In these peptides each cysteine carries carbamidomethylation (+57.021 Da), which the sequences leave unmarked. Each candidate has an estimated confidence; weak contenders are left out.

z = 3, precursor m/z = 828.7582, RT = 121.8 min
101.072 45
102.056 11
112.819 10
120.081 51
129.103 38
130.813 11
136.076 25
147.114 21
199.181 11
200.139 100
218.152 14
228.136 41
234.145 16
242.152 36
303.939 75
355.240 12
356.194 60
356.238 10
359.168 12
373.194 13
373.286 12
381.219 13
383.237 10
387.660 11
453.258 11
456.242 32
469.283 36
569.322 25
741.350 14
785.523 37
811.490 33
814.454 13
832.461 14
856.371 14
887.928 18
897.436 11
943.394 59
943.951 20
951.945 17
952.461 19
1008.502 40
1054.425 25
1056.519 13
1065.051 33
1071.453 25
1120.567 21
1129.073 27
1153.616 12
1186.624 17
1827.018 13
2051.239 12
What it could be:
1. NLQLIQSIKDFLQSDEACFSK (confidence 0.99)
Mods: only the fixed ones
Calculated mass: 2483.2366 Da
Precursor mass error: +6.5 ppm
Bonds covered: 11 of 20
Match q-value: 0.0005
From protein: E3 ubiquitin-protein ligase ZNF598 (Znf598, Q80YR4)
Precursor neutral mass: 2483.253 Da
Order not fixed by the main ion series: N1-L2, S7-L12, D15-C18
Labelled peaks: 147.11 [y1 +K] | 234.15 [y2 +S] | 381.22 [y3 +F] | 856.37 [y7] | 943.39 [y8 +S] | 1071.45 [y9 +Q] | 887.93 [y15^2] | 951.95 [y16^2 +Q] | 1008.50 [y17^2 +I] | 1065.05 [y18^2 +L] | 1129.07 [y19^2 +Q] | 228.14 [b2 +NL] | 356.19 [b3 +Q] | 469.28 [b4 +L] | 129.10 [y1-18] | 1054.43 [y9-17] | 1056.52 [y18-17^2] | 1120.57 [y19-17^2] | 200.14 [a2] | 242.15 [internal-LQ] | 355.24 [internal-LQL] | 101.07 [immonium Q] | 102.06 [immonium E] | 120.08 [immonium F]

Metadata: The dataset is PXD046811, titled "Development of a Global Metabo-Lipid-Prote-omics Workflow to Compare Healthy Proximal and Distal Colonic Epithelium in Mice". This one is from Mus musculus. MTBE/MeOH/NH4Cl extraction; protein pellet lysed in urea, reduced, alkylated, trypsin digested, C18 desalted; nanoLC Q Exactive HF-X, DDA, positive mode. Proteins were digested with trypsin. MS instrument: Q Exactive HF-X | fragmentation: HCD.